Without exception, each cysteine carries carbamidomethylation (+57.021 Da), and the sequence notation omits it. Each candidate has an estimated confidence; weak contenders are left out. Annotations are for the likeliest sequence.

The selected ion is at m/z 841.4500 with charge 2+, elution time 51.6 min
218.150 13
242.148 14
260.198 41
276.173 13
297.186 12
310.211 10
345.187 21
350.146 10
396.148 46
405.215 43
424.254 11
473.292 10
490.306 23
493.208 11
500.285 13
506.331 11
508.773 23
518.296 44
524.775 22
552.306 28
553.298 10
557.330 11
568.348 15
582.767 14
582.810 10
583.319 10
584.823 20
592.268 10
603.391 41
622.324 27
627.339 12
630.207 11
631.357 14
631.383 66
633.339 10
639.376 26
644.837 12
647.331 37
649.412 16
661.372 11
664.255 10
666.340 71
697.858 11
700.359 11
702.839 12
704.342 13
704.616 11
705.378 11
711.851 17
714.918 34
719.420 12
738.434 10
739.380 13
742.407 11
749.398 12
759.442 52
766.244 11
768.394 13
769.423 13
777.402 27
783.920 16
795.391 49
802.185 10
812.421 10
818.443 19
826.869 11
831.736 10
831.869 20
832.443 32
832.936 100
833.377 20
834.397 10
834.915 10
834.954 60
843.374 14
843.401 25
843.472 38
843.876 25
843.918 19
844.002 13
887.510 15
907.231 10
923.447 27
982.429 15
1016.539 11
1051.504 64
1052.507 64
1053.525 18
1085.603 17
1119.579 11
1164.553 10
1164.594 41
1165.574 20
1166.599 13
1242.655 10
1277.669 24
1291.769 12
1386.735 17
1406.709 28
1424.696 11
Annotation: 260.198 -> y2, 552.306 -> y4, 666.340 -> y5, 795.391 -> y6, 923.447 -> y7, 1051.504 -> y8, 1164.594 -> y9, 582.810 -> y9++, 1277.669 -> y10, 1406.709 -> y11, 777.402 -> y12++, 276.173 -> b2, 405.215 -> b3, 518.296 -> b4, 631.383 -> b5, 759.442 -> b6, 887.510 -> b7, 1016.539 -> b8, 508.773 -> b8++, 647.331 -> b10++, 711.851 -> b11++, 768.394 -> b12++, 500.285 -> b4-H2O, 742.407 -> b6-NH3, 702.839 -> b11-H2O++, 490.306 -> a4, 603.391 -> a5, 832.443 -> precursor-H2O++, 832.936 -> precursor-NH3++, 1052.507 -> y8 M+1
Top candidate: KFELLQQENYELK
Match confidence: 0.99
PTMs: none; Elemental formula: C77H120N18O24; Theoretical neutral mass: 1680.8723 Da; Share of listed intensity explained: 49%; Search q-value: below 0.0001; Neutral mass: 1680.885 Da

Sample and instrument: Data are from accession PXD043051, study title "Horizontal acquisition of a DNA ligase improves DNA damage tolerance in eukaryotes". Source organism: Adineta vaga. The sample: material: whole animal soluble protein extract. Digest: trypsin. Instrument used: timsTOF Pro.